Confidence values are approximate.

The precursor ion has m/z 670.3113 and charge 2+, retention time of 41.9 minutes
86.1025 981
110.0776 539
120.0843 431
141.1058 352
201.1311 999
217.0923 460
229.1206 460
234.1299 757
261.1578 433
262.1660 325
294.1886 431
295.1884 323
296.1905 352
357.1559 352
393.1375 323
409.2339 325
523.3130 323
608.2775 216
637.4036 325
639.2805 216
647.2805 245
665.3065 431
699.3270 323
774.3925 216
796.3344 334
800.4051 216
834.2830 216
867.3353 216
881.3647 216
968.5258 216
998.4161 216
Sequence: DIIMAMGASTDSK
Estimated confidence: 0.90
PTMs: none | Error: -5.9 ppm | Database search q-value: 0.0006 | Stretches of unproven order: D1-I2, M4-A5, A8-K13
Peaks accounted for: 229.12 [b2] | 608.28 [y6] | 647.28 [y7-H2O] | 665.31 [y7] | 796.33 [y8] | 998.42 [y10]

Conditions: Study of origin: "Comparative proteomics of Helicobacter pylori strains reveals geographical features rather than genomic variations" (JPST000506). Proteolysis: trypsin.